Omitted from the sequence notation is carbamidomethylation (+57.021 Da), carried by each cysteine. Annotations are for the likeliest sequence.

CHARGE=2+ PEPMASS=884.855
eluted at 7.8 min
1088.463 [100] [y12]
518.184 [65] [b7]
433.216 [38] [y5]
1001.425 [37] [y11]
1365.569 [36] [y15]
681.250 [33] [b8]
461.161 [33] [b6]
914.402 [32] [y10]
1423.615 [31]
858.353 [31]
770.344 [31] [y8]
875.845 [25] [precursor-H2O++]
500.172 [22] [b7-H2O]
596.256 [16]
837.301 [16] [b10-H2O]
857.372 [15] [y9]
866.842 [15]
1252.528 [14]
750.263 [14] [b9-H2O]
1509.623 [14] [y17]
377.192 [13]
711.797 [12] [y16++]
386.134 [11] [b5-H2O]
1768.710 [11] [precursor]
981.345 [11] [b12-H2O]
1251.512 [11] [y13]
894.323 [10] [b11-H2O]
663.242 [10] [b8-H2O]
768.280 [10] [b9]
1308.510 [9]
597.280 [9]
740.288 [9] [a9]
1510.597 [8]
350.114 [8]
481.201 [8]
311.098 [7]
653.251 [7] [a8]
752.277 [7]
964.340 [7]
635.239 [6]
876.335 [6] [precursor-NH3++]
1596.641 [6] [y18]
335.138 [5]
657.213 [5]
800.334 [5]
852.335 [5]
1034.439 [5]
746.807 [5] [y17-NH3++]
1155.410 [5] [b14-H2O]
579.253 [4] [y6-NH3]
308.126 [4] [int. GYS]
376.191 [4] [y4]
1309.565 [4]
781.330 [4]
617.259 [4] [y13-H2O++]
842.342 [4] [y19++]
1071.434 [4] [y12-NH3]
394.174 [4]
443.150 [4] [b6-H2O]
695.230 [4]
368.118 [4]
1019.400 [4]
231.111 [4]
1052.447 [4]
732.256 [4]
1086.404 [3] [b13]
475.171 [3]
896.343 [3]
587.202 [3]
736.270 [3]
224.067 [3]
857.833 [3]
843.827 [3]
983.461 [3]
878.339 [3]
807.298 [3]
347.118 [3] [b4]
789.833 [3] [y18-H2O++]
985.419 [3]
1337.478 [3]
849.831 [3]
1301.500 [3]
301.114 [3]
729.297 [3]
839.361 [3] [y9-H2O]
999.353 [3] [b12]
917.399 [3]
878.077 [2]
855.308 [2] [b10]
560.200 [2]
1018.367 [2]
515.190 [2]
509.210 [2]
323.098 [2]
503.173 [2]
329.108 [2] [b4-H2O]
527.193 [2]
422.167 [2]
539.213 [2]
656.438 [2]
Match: (+27.99)-GSSSGGGYSSGSSSYGSGGR (80%)

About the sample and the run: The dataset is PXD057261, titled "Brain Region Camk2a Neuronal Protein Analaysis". The sample is from Mus musculus. Sample conditions: extract: BONCAT-labelled protein enrichment (DBCO beads). Enzyme: trypsin. The instrument used was timsTOF Pro.